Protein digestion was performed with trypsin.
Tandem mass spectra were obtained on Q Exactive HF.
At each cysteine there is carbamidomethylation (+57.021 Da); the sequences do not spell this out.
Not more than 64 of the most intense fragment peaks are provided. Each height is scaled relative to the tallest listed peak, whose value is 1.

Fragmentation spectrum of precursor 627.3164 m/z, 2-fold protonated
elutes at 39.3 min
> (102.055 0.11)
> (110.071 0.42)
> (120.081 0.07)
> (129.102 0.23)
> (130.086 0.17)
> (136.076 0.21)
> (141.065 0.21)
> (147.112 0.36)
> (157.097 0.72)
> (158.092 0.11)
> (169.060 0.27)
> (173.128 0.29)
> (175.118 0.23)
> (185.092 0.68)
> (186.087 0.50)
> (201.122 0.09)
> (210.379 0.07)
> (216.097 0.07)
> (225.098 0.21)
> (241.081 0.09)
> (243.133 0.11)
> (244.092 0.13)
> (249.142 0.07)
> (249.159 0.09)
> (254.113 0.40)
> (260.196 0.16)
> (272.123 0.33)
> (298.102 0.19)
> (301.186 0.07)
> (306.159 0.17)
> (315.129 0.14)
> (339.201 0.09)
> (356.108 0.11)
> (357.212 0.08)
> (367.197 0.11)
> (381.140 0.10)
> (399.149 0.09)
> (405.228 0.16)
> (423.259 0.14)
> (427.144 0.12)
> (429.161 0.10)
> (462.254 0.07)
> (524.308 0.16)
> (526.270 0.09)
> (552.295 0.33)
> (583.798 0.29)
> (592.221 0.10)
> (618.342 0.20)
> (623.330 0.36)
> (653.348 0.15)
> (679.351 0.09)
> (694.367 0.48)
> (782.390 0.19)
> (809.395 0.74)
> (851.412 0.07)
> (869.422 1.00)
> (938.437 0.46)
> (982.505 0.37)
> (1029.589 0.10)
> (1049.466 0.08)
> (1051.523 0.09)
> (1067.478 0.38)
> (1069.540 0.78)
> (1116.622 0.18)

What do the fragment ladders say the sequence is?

With m/z 627.3164 and charge 2+, the precursor has a neutral mass of 1252.618 Da.

y-ion series, C-terminus onward, starting at 19.018 (water plus a proton):
y1 147.112: +128.094 = K
y2 260.196: +113.084 = L/I
y3 423.259: +163.063 = Y
y4 524.308: +101.049 = T
y5 653.348: +129.040 = E
y6 782.390: +129.042 = E
y7 869.422: +87.032 = S
y8 982.505: +113.083 = L/I
y9 1069.540: +87.035 = S
Last y ion to MH+: 184.09 = possibly P + S

b series read N-terminus first; origin at a proton (1.007):
b2 185.092: +184.085 = possibly P + S
b3 272.123: +87.031 = S

Putting the steps together: <gap 184.085>SLSEETYLK. This is not a full sequence. L stands for leucine or isoleucine, which have the same mass.

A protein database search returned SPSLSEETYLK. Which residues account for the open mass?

- SP: calculated 184.085, observed 184.085
Calculated mass 1252.619 Da; observed 1252.618 Da.

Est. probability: 99%
Fragment ions: 102.06 immonium E, 129.10 y1-H2O, 130.09 y1-NH3, 136.08 immonium Y, 147.11 y1, 157.10 a2, 173.13 int. SL-CO, 185.09 b2, 201.12 int. SL, 254.11 b3-H2O, 260.20 y2, 272.12 b3, 367.20 b4-H2O, 423.26 y3, 524.31 y4, 526.27 y9-H2O++, 583.80 y10++, 653.35 y5, 782.39 y6, 851.41 y7-H2O, 869.42 y7, 982.51 y8, 1051.52 y9-H2O, 1069.54 y9
Probable second peptide in the scan: HSLNNLIESVK, 2+, precursor 627.35. Ions: 225.10 b2, 462.25 y4, 679.35 b6, 1029.59 y9, 1116.62 y10